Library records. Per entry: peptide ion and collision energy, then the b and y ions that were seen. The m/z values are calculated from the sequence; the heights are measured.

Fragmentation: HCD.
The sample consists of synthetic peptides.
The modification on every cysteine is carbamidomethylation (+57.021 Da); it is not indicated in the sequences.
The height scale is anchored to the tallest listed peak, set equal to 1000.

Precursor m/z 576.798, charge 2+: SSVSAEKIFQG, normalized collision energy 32
    175.071; 420 (b2)
    204.098; 230 (y2)
    274.140; 120 (b3)
    345.177; 20 (b7++)
    351.166; 160 (y3)
    361.172; 130 (b4)
    432.209; 40 (b5)
    464.250; 30 (y4)
    561.251; 70 (b6)
    592.345; 230 (y5)
    689.346; 80 (b7)
    721.388; 300 (y6)
    792.425; 390 (y7)
    802.430; 320 (b8)
    879.457; 1000 (y8)
    949.499; 210 (b9)
    978.525; 140 (y9)

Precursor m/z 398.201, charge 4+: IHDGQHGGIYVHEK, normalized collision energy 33
    147.113; 250 (y1)
    207.111; 240 (y3++)
    251.150; 560 (b2)
    256.645; 60 (y4++)
    276.155; 290 (y2)
    338.177; 90 (y5++)
    344.662; 70 (b6++)
    347.182; 60 (y9+++)
    366.177; 240 (b3)
    373.172; 110 (b7++)
    394.719; 30 (y6++)
    401.683; 1000 (b8++)
    408.876; 30 (y11+++)
    413.214; 970 (y3)
    423.199; 30 (b4)
    447.218; 40 (y12+++)
    451.740; 50 (y8++)
    458.225; 160 (b9++)
    481.897; 10 (b13+++)
    492.904; 80 (y13+++)
    512.283; 300 (y4)
    520.270; 130 (y9++)
    539.757; 40 (b10++)
    551.257; 80 (b5)
    612.810; 20 (y11++)
    675.346; 350 (y5)
    688.316; 20 (b6)
    788.430; 30 (y6)
    802.359; 120 (b8)
    845.452; 40 (y7)
    902.473; 90 (y8)
    915.443; 30 (b9)

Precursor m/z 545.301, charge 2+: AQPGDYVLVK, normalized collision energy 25
    200.103; 400 (b2)
    445.753; 820 (y8++)
    621.397; 20 (y5)
    793.445; 30 (y7)
    890.498; 1000 (y8)

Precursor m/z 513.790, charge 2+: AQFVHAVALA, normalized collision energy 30
    200.103; 240 (b2)
    203.139; 290 (y2)
    274.176; 30 (y3)
    292.153; 10 (b5++)
    327.672; 50 (b6++)
    347.171; 50 (b3)
    377.206; 90 (b7++)
    412.724; 70 (b8++)
    478.272; 30 (y9++)
    581.341; 40 (y6)
    583.299; 100 (b5)
    654.336; 260 (b6)
    680.409; 10 (y7)
    753.404; 330 (b7)
    824.441; 1000 (b8)
    827.477; 60 (y8)
    937.525; 70 (b9)

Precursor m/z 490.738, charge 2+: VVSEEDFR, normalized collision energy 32
    175.119; 30 (y1)
    199.144; 170 (b2)
    286.176; 20 (b3)
    322.187; 320 (y2)
    437.214; 40 (y3)
    566.257; 90 (y4)
    695.299; 70 (y5)
    782.332; 1000 (y6)
    881.400; 110 (y7)

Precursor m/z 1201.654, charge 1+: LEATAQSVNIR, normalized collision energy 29
    175.119; 410 (y1)
    243.134; 20 (b2)
    288.203; 120 (y2)
    314.171; 40 (b3)
    402.246; 70 (y3)
    415.219; 60 (b4)
    486.256; 60 (b5)
    501.314; 70 (y4)
    588.346; 90 (y5)
    614.314; 130 (b6)
    701.346; 80 (b7)
    716.405; 60 (y6)
    787.442; 60 (y7)
    800.415; 60 (b8)
    888.490; 60 (y8)
    914.458; 110 (b9)
    959.527; 1000 (y9)
    1027.542; 200 (b10)

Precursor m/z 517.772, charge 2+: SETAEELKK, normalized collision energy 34
    147.113; 220 (y1)
    217.082; 780 (b2)
    275.208; 260 (y2)
    318.130; 120 (b3)
    359.211; 30 (y6++)
    388.292; 130 (y3)
    409.735; 160 (y7++)
    517.334; 110 (y4)
    646.377; 300 (y5)
    717.414; 430 (y6)
    818.462; 1000 (y7)
    947.504; 30 (y8)

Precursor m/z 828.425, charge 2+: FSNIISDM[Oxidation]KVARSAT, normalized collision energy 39
    235.108; 309 (b2)
    349.151; 1000 (b3)
    434.236; 605 (y4)
    440.239; 37 (y8++)
    462.235; 247 (b4)
    497.753; 12 (y9++)
    505.273; 358 (y5)
    541.269; 37 (y10++)
    575.319; 25 (b5)
    597.811; 12 (y11++)
    604.341; 321 (y6)
    732.436; 222 (y7)
    879.472; 136 (y8)
    994.499; 49 (y9)
    1081.531; 247 (y10)
    1194.615; 161 (y11)
    1307.699; 12 (y12)

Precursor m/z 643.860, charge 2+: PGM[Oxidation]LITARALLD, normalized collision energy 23
    155.081; 70 (b2)
    247.129; 210 (y2)
    302.117; 310 (b3)
    360.213; 30 (y3)
    415.201; 320 (b4)
    464.258; 140 (b9++)
    520.800; 720 (b10++)
    528.285; 260 (b5)
    566.823; 60 (y10++)
    577.342; 1000 (b11++)
    587.351; 100 (y5)
    629.333; 70 (b6)
    658.388; 160 (y6)
    759.436; 650 (y7)
    872.520; 330 (y8)
    927.508; 80 (b9)
    985.604; 210 (y9)
    1040.592; 160 (b10)
    1132.639; 60 (y10)
    1189.661; 60 (y11)

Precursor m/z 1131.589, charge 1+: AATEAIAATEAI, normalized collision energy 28
    143.081; 10 (b2)
    244.129; 60 (b3)
    332.182; 20 (y3)
    373.172; 310 (b4)
    433.229; 30 (y4)
    444.209; 1000 (b5)
    504.266; 20 (y5)
    557.293; 930 (b6)
    575.304; 60 (y6)
    628.330; 850 (b7)
    688.388; 40 (y7)
    699.367; 460 (b8)
    800.415; 150 (b9)
    929.457; 120 (b10)
    1000.495; 100 (b11)

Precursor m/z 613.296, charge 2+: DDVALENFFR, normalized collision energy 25
    175.119; 50 (y1)
    231.061; 220 (b2)
    322.187; 80 (y2)
    330.130; 520 (b3)
    401.167; 360 (b4)
    413.216; 40 (y6++)
    448.735; 20 (y7++)
    469.256; 60 (y3)
    498.269; 110 (y8++)
    514.251; 90 (b5)
    583.299; 230 (y4)
    643.293; 30 (b6)
    712.341; 660 (y5)
    825.425; 740 (y6)
    896.462; 1000 (y7)
    904.405; 20 (b8)
    995.531; 70 (y8)